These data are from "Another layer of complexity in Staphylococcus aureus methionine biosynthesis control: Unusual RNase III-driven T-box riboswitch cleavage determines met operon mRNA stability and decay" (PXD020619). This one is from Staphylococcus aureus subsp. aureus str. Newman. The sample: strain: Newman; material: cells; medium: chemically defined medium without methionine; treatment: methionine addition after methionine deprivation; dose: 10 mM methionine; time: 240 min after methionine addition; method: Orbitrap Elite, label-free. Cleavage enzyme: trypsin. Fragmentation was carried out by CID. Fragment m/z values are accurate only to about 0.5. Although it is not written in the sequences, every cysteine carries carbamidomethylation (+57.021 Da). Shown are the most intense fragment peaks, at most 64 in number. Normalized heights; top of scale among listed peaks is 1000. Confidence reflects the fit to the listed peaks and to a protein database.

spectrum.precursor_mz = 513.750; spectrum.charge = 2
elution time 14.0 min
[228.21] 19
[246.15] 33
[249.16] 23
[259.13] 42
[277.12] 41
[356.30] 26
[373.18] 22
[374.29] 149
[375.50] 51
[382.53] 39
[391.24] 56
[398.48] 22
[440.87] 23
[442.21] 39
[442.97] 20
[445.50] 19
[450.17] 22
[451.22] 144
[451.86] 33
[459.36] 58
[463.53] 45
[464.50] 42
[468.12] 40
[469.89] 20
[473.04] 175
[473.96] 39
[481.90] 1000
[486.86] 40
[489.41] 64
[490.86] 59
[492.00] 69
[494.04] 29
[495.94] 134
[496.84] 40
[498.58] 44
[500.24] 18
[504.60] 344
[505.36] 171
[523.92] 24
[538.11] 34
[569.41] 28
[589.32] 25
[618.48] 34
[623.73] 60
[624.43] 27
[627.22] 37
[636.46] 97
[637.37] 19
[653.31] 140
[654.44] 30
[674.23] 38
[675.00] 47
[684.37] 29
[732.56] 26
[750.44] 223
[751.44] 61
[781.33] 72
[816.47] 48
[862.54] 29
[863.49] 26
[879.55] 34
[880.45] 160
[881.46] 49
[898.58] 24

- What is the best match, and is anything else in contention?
  M(+15.99)ENFDKVK
Match confidence: 0.99
Could also be: none close

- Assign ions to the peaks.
  228.21 (y(2)-H2O) | 246.15 (y(2)) | 249.16 (a(2)) | 259.13 (b(2)-H2O) | 277.12 (b(2)) | 356.30 (y(3)-H2O) | 373.18 (b(3)-H2O) | 374.29 (y(3)) | 391.24 (b(3)) | 489.41 (y(4)) | 504.60 (p-H2O++) | 618.48 (y(5)-H2O) | 636.46 (y(5)) | 637.37 (y(5) M+1) | 653.31 (b(5)) | 654.44 (b(5) M+1) | 732.56 (y(6)-H2O) | 750.44 (y(6)) | 751.44 (y(6) M+1) | 781.33 (b(6)) | 879.55 (y(7)) | 880.45 (b(7)) | 881.46 (b(7) M+1)

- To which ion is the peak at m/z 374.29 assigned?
  The peak at m/z 374.29 comes from y(3), that is, the last 3 residues (KVK), charge 1+.

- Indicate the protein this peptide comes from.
  Acyl carrier protein (acpP, A6QGD2), residues 1 to 8.

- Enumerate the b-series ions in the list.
  b2, b3, b5, b6 and b7.

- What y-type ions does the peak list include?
  y2, y3, y4, y5, y6 and y7.